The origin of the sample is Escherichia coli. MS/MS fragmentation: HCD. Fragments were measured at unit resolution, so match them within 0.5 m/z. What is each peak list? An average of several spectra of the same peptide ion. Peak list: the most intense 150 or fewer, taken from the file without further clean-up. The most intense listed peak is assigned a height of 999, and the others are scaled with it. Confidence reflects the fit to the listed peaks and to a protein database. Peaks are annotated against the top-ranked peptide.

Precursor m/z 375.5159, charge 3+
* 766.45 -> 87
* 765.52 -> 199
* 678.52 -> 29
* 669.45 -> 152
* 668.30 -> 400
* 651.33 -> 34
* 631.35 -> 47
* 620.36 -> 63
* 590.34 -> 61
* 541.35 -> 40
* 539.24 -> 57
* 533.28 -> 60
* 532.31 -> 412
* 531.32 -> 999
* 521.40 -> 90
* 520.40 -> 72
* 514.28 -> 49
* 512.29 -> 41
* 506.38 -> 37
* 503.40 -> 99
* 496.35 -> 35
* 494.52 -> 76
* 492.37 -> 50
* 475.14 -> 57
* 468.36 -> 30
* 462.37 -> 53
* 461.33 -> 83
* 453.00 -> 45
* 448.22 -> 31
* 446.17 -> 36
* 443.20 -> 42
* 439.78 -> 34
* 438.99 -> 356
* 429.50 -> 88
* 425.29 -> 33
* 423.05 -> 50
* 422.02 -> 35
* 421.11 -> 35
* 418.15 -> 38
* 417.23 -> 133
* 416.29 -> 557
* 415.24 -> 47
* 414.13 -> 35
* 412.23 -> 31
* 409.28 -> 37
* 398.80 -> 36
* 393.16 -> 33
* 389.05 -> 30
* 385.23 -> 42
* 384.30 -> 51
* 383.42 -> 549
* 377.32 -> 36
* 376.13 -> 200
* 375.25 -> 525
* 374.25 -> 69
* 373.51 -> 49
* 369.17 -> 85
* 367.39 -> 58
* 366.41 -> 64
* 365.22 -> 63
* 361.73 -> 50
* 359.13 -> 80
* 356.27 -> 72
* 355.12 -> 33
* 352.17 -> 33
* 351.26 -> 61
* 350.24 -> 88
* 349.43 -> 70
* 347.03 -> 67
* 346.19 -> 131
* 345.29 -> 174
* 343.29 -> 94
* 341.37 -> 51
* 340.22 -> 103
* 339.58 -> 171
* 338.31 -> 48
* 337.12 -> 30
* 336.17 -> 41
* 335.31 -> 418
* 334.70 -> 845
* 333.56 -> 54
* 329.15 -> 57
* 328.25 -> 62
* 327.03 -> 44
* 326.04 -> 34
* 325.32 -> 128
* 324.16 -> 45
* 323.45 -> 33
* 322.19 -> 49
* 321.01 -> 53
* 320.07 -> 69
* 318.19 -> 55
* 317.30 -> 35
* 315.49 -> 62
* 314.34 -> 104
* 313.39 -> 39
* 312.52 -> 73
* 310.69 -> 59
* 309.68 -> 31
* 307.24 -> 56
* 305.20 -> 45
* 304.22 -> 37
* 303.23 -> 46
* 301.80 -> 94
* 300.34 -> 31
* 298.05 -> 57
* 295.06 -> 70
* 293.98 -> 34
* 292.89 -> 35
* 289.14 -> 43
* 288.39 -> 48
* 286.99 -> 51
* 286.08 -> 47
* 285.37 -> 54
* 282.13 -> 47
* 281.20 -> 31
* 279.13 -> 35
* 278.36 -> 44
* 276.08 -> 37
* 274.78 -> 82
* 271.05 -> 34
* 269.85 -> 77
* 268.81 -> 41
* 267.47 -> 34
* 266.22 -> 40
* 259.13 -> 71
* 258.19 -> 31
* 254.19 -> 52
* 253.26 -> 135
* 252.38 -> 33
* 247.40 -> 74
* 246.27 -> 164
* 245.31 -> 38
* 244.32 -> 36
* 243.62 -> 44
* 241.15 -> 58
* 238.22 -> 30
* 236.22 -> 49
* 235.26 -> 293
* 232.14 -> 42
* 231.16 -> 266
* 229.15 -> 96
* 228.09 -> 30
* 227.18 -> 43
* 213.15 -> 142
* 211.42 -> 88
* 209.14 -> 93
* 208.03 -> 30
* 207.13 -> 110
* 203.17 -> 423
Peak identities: 246.27 y2 +AR, 345.29 y3 +V, 416.29 y4 +A, 531.32 y5 +D, 668.30 y6 +H, 334.70 y6 2+, 765.52 y7 +P, 383.42 y7 2+, 231.16 b2 +TE, 503.40 y9-H2O 2+, 213.15 b2-H2O, 203.17 a2, 229.15 y2-NH3 or b4 2+, 417.23 y4 isotope, 532.31 y5 isotope, 669.45 y6 isotope, 766.45 y7 isotope
Leading candidate: TEEPHDAVAR
Estimated confidence: very high
Formula: C46H73N15O18
Bond coverage: 7 of 9
From protein: 2-octaprenylphenol hydroxylase (ubiI, P25535)
Location: 194-203
Residues the ladder does not order: T1-E2, A9-R10